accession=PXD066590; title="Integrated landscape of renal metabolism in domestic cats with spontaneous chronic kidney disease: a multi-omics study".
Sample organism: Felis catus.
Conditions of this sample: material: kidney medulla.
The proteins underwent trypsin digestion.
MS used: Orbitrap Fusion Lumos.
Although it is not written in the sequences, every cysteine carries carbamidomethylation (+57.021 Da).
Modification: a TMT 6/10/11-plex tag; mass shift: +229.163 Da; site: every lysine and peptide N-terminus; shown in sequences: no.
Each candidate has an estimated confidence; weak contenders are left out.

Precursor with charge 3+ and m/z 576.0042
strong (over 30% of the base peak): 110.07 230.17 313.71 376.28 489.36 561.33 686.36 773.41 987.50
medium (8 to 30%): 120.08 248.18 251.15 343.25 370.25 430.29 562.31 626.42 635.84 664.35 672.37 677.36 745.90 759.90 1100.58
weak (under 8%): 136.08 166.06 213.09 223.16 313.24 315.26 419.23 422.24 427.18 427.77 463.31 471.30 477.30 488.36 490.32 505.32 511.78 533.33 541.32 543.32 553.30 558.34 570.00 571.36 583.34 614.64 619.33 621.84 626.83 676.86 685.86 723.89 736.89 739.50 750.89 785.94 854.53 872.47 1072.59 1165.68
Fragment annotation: y_1 (376.28); y_2 (489.36); b_7 (987.50); H immonium (110.07); y_3^2+ (313.71); b_5 (773.41); b_3 (561.33); intact tag (230.17); b_8 (1100.58); y_3 (626.42); b_2 (430.29); int. LH (251.15); b_1 (343.25); y_4^2+ (370.25); int. PDVD (427.18); a_3 (533.33); y_6^2+ (477.30); int. LH-CO (223.16); y_5 (854.53); b_9^2+ (619.33); int. PD (213.09); y_5^2+ (427.77); b_6 (872.47); y_4 (739.50); y_8^2+ (583.34); precursor-H2O^3+ (570.00); b_3-H2O (543.32); y_8 (1165.68); a_1 (315.26); a_8 (1072.59)
First choice: ISMPDVDLHLK, probability 50%; or LSMPDVDLHLK, probability 50%